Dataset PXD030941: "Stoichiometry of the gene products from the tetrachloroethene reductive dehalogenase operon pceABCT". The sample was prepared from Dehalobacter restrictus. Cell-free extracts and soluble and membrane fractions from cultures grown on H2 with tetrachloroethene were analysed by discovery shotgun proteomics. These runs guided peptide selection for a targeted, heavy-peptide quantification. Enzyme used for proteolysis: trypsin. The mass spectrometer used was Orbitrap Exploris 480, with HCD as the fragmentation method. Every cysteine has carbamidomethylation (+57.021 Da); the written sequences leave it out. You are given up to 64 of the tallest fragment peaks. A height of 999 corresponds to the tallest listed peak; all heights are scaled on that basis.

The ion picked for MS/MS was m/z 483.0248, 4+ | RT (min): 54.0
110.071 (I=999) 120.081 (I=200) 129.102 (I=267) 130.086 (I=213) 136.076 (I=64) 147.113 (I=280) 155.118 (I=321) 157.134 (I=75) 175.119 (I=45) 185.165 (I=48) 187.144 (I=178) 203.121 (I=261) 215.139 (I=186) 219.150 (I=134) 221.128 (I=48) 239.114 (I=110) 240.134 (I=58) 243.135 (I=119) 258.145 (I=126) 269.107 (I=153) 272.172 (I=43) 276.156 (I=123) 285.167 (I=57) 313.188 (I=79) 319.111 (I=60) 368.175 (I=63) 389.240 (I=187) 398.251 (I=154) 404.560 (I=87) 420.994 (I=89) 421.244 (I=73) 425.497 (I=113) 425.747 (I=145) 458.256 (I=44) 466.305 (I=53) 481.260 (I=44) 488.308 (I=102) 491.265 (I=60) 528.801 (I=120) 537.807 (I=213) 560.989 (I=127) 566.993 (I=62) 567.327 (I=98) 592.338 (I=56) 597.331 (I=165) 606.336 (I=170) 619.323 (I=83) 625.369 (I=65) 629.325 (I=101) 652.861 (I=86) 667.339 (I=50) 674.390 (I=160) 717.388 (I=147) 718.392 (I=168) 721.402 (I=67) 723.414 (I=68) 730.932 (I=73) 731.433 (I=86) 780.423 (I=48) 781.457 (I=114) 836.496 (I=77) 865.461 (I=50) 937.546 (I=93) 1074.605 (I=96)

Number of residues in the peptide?
Residue count: 17.

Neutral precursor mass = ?
The m/z less the proton mass (1.00728), all multiplied by 4, is 1928.070 Da.

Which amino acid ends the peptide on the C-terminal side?
K, that is, lysine.

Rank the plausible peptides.
VMHTLAGRPLIDHVLEK 99%

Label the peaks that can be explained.
110.071	H immonium
129.102	y1-18
130.086	y1-17
147.113	y1
203.121	a2
258.145	y2-18
276.156	y2
285.167	y7(3+)
313.188	y5(2+)
368.175	b3
389.240	y3
398.251	int LAGR
425.497	y15(4+)
425.747	y15(4+) isotope
458.256	y16(4+)
481.260	b13(3+)
488.308	y4
566.993	y15(3+)
567.327	y15(3+) isotope
625.369	y5
652.861	b12(2+)
674.390	y12(2+)
730.932	y13(2+)
731.433	y13(2+) isotope
781.457	y14(2+)